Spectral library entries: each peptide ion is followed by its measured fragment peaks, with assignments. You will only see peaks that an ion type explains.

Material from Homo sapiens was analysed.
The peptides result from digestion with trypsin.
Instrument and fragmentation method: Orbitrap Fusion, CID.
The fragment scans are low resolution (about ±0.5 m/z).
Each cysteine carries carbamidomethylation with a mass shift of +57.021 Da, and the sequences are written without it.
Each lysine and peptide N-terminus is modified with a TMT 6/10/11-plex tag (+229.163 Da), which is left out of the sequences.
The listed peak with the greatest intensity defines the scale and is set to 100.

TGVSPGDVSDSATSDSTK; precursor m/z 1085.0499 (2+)
m/z:843.52; int:100; annotation:b7 | m/z:1025.54; int:83; annotation:y8 | m/z:1144.56; int:79; annotation:b10 | m/z:1326.67; int:67; annotation:y11 | m/z:564.36; int:65; annotation:y3 | m/z:1605.77; int:54; annotation:b15 | m/z:1595.75; int:50; annotation:y14 | m/z:487.30; int:49; annotation:b3 |
m/z:574.41; int:43; annotation:b4 | m/z:1076.00; int:30; annotation:precursor-H2O(2+) | m/z:1227.69; int:24; annotation:y10 | m/z:1682.78; int:24; annotation:y15 | m/z:766.42; int:20; annotation:y5 | m/z:844.50; int:19; annotation:b7 M+1 | m/z:679.46; int:13; annotation:y4 | m/z:1327.68; int:13; annotation:y11 M+1 |
m/z:661.37; int:12; annotation:y4-H2O | m/z:942.65; int:11; annotation:b8 | m/z:459.33; int:11; annotation:a3 or y2-H2O | m/z:388.22; int:10; annotation:b2 | m/z:1498.76; int:10; annotation:y13 | m/z:546.27; int:10; annotation:a4 or y3-H2O | m/z:867.42; int:9; annotation:y6 | m/z:938.53; int:9; annotation:y7 |
m/z:376.14; int:7; annotation:y1 | m/z:1284.67; int:7; annotation:b12-H2O | m/z:1403.66; int:7; annotation:b13 | m/z:1026.60; int:6; annotation:y8 M+1 | m/z:1126.55; int:6; annotation:b10-H2O | m/z:1441.65; int:6; annotation:y12 | m/z:1140.59; int:6; annotation:y9 | m/z:556.32; int:6; annotation:b4-H2O |
m/z:477.23; int:5; annotation:y2 | m/z:1683.91; int:5; annotation:y15 M+1 | m/z:1423.61; int:4; annotation:y12-H2O | m/z:1231.60; int:4; annotation:b11
Estimated confidence: high

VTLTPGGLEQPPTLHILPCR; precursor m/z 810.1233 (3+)
m/z:602.47; int:100; annotation:y10(2+) | m/z:999.27; int:50; annotation:b17(2+) | m/z:1203.71; int:45; annotation:y10 | m/z:1225.65; int:41; annotation:b10 | m/z:644.46; int:39; annotation:b4 | m/z:942.64; int:35; annotation:b16(2+) | m/z:432.19; int:29; annotation:y3 | m/z:545.31; int:18; annotation:y4 |
m/z:795.51; int:17; annotation:y6 | m/z:855.52; int:17; annotation:b7 | m/z:1226.70; int:16; annotation:b10 M+1 | m/z:1097.64; int:16; annotation:b9 | m/z:1204.72; int:15; annotation:y10 M+1 | m/z:968.64; int:12; annotation:b8 | m/z:1106.62; int:12; annotation:y9 | m/z:885.89; int:10; annotation:b15(2+) |
m/z:892.89; int:9; annotation:y16(2+) | m/z:1098.68; int:8; annotation:b9 M+1 | m/z:546.33; int:8; annotation:y4 M+1 | m/z:543.36; int:8; annotation:b3 | m/z:891.49; int:8; annotation:y7-NH3 | m/z:1107.64; int:7; annotation:y9 M+1 | m/z:969.66; int:7; annotation:b8 M+1 | m/z:908.44; int:7; annotation:y7 |
m/z:645.57; int:6; annotation:b4 M+1 | m/z:780.47; int:6; annotation:b6-H2O | m/z:329.26; int:5; annotation:b1 | m/z:856.49; int:5; annotation:b7 M+1 | m/z:433.23; int:5; annotation:y3 M+1 | m/z:1331.77; int:4; annotation:y11
Estimated confidence: high

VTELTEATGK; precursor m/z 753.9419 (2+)
m/z:745.11; int:100; annotation:precursor-H2O(2+) | m/z:376.29; int:41; annotation:y1 | m/z:672.52; int:41; annotation:b4 | m/z:605.46; int:38; annotation:y4 | m/z:559.38; int:24; annotation:b3 | m/z:835.50; int:22; annotation:y6 | m/z:534.50; int:21; annotation:y3 | m/z:902.58; int:20; annotation:b6 |
m/z:948.52; int:15; annotation:y7 | m/z:1178.69; int:14; annotation:y9 | m/z:716.46; int:12; annotation:y5-H2O | m/z:673.37; int:11; annotation:b4 M+1 | m/z:734.41; int:11; annotation:y5 | m/z:377.29; int:11; annotation:y1 M+1 | m/z:433.35; int:9; annotation:y2 | m/z:1077.59; int:9; annotation:y8 |
m/z:430.28; int:7; annotation:b2 | m/z:416.28; int:7; annotation:y2-NH3
Estimated confidence: high

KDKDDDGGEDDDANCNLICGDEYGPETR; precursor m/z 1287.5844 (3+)
m/z:702.92; int:100; annotation:b6(2+) | m/z:997.21; int:47; annotation:b12(2+) | m/z:1032.67; int:32; annotation:b13(2+) | m/z:851.38; int:31; annotation:y7 | m/z:645.33; int:30; annotation:b5(2+) | m/z:939.64; int:20; annotation:b11(2+) | m/z:1183.33; int:19; annotation:y10 | m/z:1506.05; int:13; annotation:b21(2+) |
m/z:1793.32; int:13; annotation:b26(2+) | m/z:1023.63; int:12; annotation:y9 or b13-H2O(2+) | m/z:1174.63; int:11; annotation:b4 | m/z:1496.68; int:10; annotation:b21-H2O(2+) | m/z:1226.61; int:10; annotation:b16(2+) | m/z:1868.74; int:9; annotation:y16 | m/z:722.42; int:9; annotation:y6 | m/z:1404.76; int:8; annotation:b6 |
m/z:842.62; int:8; annotation:y14(2+) | m/z:1580.03; int:8; annotation:y26(2+) | m/z:1272.79; int:8; annotation:b5-NH3 | m/z:685.43; int:6; annotation:b2-NH3 | m/z:1157.65; int:6; annotation:b4-NH3 | m/z:1289.80; int:6; annotation:b5
Estimated confidence: high